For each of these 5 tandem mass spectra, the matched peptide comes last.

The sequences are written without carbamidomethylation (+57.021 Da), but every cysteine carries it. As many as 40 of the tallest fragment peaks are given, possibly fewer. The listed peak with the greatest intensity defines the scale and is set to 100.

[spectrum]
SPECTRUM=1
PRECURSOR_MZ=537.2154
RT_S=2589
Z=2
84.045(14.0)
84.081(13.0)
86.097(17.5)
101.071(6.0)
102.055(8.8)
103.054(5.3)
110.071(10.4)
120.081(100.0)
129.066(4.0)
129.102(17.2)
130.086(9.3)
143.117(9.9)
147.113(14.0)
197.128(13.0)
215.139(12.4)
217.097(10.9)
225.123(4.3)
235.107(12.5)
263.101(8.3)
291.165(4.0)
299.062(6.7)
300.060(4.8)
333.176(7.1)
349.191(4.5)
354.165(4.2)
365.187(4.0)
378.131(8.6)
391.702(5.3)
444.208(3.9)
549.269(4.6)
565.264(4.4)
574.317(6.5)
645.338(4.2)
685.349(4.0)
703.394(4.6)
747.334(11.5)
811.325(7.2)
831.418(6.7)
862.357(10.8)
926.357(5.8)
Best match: FDDM(ox)AEAMK
Match confidence: probable
Other contenders: FDDMAEAM(ox)K (unlikely)
Positional isomers that this scan does not fully resolve.
Molecular formula: C44H68N10O17S2; Mass error: -4.0 ppm
Marked peaks for the leading candidate:
84.05: Imm-E-H2O
84.08: Imm-K-NH3
102.06: Imm-E
120.08: Imm-F
129.10: y1-H2O
130.09: y1-NH3
147.11: y1
235.11: a2
263.10: b2
349.19: y3
378.13: b3
549.27: y5
747.33: y7-CH4SO
811.33: y7
862.36: y8-CH4SO
926.36: y8

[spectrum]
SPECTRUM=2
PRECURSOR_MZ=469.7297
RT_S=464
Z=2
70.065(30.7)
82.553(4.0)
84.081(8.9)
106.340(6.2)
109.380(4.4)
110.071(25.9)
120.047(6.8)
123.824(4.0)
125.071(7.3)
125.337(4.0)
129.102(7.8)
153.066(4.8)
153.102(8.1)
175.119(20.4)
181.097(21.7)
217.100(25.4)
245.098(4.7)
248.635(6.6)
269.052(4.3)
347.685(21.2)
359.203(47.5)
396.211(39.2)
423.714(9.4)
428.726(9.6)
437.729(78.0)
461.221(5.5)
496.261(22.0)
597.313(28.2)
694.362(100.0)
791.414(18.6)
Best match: M(ox)PPTHPSR
Match confidence: confident
Molecular formula: C39H63N13O12S; Mass error: +0.9 ppm
Marked peaks:
70.07: Imm-P
110.07: Imm-H
120.05: a1
175.12: y1
181.10: b2-CH4SO
217.10: a2
245.10: b2
248.64: y4^2
347.69: y6^2
359.20: y3
396.21: y7^2
437.73: precursor-CH4SO^2
496.26: y4
597.31: y5
694.36: y6
791.41: y7

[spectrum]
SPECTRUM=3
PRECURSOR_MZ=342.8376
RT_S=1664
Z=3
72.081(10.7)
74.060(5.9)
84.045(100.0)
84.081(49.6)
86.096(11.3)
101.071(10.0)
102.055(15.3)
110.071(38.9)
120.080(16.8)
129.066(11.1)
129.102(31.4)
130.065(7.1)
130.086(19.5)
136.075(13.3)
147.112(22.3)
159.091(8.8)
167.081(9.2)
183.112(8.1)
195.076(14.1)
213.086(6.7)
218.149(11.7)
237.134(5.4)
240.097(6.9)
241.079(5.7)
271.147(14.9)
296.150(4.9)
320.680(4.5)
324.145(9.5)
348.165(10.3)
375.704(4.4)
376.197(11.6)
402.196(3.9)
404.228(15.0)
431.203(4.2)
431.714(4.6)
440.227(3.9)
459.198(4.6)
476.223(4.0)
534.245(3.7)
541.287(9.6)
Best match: EEQVHWAK
Match confidence: confident
Molecular formula: C46H67N13O14; Mass error: -2.0 ppm
Marked peaks:
72.08: Imm-V
74.06: y1^2
84.05: Imm-E-H2O
84.08: Imm-K-NH3
101.07: Imm-Q
102.06: a1
110.07: Imm-H
129.10: y1-H2O
130.09: y1-NH3
147.11: y1
159.09: Imm-W
218.15: y2
241.08: b2-H2O
271.15: y4^2
320.68: y5^2
376.20: y6-NH3^2
404.23: y3
440.23: y7-H2O^2
541.29: y4

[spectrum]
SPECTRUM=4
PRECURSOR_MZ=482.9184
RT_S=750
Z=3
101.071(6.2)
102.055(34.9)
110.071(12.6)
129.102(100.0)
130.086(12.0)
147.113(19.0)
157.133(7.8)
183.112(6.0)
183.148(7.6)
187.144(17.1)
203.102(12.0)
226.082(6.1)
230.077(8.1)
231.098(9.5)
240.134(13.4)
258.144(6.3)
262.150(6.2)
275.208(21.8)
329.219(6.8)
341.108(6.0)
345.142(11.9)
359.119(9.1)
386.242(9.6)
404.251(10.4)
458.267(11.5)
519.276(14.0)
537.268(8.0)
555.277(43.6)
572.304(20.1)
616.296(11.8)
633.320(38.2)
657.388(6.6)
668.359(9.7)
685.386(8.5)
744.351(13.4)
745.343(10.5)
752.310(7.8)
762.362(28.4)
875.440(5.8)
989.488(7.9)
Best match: KVTENLENDEKK
Match confidence: confident
Molecular formula: C60H103N17O24; Mass error: -1.9 ppm
Marked peaks:
102.06: Imm-E
129.10: y1-H2O
130.09: y1-NH3
147.11: y1
203.10: TE-CO internal
230.08: ND internal
231.10: TE internal
240.13: EK-H2O internal
258.14: EK internal
275.21: y2
329.22: b3
341.11: END-H2O internal
345.14: TEN internal
359.12: END internal
386.24: y3-H2O
404.25: y3
519.28: y4
555.28: b5-NH3
572.30: b5
616.30: y5-NH3
633.32: y5
657.39: a6
668.36: b6-NH3
685.39: b6
744.35: y6-H2O
762.36: y6
875.44: y7
989.49: y8

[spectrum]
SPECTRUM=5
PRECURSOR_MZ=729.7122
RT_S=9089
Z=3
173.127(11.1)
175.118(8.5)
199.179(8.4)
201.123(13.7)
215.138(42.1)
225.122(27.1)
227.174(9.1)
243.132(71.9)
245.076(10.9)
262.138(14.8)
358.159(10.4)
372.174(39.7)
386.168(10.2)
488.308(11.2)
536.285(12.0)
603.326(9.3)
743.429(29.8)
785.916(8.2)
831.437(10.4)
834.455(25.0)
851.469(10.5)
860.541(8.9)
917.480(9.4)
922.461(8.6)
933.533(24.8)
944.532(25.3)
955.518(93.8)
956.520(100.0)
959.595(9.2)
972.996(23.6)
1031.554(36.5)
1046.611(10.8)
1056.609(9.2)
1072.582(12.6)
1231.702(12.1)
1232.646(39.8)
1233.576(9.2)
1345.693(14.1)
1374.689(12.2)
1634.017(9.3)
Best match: LEDELNKICQEVLDLLDK
Match confidence: confident
Molecular formula: C94H159N23O34S; Mass error: +0.3 ppm
Marked peaks:
199.18: LL-CO internal
215.14: a2
225.12: b2-H2O
227.17: LL internal
243.13: b2
245.08: ED internal
262.14: y2
358.16: b3
488.31: y4
603.33: y5
785.92: y13-NH3^2
944.53: y8
955.52: b8
956.52: b8 isotope
973.00: y16^2
1072.58: y9
1345.69: y11

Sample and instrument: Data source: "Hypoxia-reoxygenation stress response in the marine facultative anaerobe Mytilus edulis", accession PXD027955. The sample under study is from Mytilus edulis. The proteins underwent trypsin digestion. These spectra were measured on Q Exactive.